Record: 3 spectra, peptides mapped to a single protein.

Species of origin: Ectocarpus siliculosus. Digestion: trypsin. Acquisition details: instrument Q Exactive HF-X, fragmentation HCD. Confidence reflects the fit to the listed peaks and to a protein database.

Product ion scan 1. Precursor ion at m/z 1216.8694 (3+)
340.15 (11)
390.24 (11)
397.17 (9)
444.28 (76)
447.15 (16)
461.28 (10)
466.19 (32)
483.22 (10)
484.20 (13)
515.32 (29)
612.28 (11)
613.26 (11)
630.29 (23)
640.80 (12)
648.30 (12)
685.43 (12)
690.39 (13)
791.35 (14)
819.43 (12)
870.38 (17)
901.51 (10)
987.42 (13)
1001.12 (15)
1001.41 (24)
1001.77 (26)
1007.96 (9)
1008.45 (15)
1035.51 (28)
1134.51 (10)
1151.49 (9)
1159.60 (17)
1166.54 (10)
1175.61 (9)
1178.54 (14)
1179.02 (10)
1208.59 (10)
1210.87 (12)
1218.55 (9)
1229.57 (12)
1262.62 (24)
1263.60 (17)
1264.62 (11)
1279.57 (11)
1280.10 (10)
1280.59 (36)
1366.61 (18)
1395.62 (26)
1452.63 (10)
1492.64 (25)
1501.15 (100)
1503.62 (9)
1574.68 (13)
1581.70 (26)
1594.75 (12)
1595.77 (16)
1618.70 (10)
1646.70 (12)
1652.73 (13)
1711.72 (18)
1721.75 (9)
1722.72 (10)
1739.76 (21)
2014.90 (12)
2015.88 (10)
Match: QVEGSFPGDC[+71.0371]TTGGNIFQSAWDNMSEETQASKR
Match confidence: fairly confident, 90%
Alternative assignments: none close
Assigned peaks:
  390.24 y3
  461.28 y4
  690.39 y6
  819.43 y7
  1035.51 y9
  1166.54 y10
  1280.59 y11
  640.80 y11^2+
  1395.62 y12
  1581.70 y13
  791.35 y13^2+
  1652.73 y14
  1739.76 y15
  870.38 y15^2+
  2014.90 y17
  1007.96 y17^2+
  1178.54 y21^2+
  1279.57 y23^2+
  1366.61 y24^2+
  1452.63 y26^2+
  1501.15 y27^2+
  1574.68 y28^2+
  1646.70 y30^2+
  648.30 b6
  1721.75 y15-H2O
  1722.72 y15-NH3
  1492.64 y27-NH3^2+
  340.15 b3-NH3
  397.17 b4-NH3
  483.22 b5-H2O
  484.20 b5-NH3
  630.29 b6-H2O
  1503.62 b15-H2O
  1210.87 prec-H2O^3+
  1008.45 y17^2+ isotope

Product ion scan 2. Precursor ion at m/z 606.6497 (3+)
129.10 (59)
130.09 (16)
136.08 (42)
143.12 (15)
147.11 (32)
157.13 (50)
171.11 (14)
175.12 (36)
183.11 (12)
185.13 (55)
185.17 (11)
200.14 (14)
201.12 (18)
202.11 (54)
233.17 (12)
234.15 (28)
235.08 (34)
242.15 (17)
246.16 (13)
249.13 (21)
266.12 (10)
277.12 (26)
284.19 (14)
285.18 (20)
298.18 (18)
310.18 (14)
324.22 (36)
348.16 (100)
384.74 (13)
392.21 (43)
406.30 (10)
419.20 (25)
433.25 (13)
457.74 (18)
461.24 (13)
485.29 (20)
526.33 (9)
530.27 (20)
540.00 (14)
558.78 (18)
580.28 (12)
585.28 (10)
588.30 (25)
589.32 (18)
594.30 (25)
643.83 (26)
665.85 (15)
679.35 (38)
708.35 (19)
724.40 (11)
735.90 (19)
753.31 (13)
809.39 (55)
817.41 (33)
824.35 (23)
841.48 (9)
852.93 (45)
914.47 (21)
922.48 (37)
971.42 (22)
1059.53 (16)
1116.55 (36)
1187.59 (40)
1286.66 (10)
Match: IAM[+31.9898]LAVAGHLTQQNYR
Match confidence: fairly confident, 90%
Alternative assignments: none close
Assigned peaks:
  175.12 y1
  580.28 y4
  708.35 y5
  809.39 y6
  922.48 y7
  1059.53 y8
  530.27 y8^2+
  1116.55 y9
  558.78 y9^2+
  1187.59 y10
  594.30 y10^2+
  1286.66 y11
  643.83 y11^2+
  679.35 y12^2+
  735.90 y13^2+
  817.41 y14^2+
  852.93 y15^2+
  185.13 b2
  348.16 b3
  461.24 b4
  157.13 a2
  433.25 a4
  143.12 internal AV-CO
  171.11 internal AV
  235.08 internal AM[+31.9898]
  242.15 internal AVA
  249.13 internal M[+31.9898]L-CO
  266.12 internal AGH
  277.12 internal M[+31.9898]L
  419.20 internal AM[+31.9898]LA
  136.08 imm(Y)

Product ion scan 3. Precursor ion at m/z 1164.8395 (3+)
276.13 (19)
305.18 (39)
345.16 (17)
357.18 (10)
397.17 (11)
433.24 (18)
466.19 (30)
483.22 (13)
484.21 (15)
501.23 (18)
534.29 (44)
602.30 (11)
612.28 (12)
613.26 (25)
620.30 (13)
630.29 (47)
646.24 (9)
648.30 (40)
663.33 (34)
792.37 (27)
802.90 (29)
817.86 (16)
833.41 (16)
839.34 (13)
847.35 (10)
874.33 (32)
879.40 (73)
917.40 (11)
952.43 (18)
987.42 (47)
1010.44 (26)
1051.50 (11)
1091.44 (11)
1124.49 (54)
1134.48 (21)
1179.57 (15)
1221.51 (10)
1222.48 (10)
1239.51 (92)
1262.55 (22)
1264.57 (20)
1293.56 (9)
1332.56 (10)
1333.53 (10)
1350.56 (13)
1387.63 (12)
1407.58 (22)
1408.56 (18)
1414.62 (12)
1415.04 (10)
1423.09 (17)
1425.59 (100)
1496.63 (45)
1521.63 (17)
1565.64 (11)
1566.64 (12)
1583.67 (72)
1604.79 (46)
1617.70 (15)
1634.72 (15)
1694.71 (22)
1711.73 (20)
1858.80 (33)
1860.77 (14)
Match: QVEGSFPGDC[+71.0371]TTGGNIFQSAWDNMSEETQASK
Match confidence: fairly confident, 90%
Alternative assignments: none close
Assigned peaks:
  305.18 y3
  433.24 y4
  534.29 y5
  663.33 y6
  792.37 y7
  879.40 y8
  1010.44 y9
  1124.49 y10
  1239.51 y11
  1425.59 y12
  1496.63 y13
  1583.67 y14
  1711.73 y15
  1858.80 y16
  1423.09 y26^2+
  357.18 b3
  501.23 b5
  648.30 b6
  917.40 b9
  1091.44 b10
  1350.56 b13
  1407.58 b14
  1521.63 b15
  1634.72 b16
  1221.51 y11-H2O
  1222.48 y11-NH3
  1408.56 y12-NH3
  1565.64 y14-H2O
  1566.64 y14-NH3
  1694.71 y15-NH3
  847.35 y15-H2O^2+
  397.17 b4-NH3
  483.22 b5-H2O
  484.21 b5-NH3
  630.29 b6-H2O
  1332.56 b13-H2O
  1333.53 b13-NH3
  1617.70 b16-NH3
  620.30 a6
  276.13 internal FQ
  345.16 internal SAW

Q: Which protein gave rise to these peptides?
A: Light harvesting complex protein (LHCP6, D7FNP8).

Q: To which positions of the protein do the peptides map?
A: IAMLAVAGHLTQQNYR (43-58), QVEGSFPGDCTTGGNIFQSAWDNMSEETQASK (106-137), QVEGSFPGDCTTGGNIFQSAWDNMSEETQASKR (106-138).

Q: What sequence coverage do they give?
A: 27% of the sequence (49 out of 179 residues).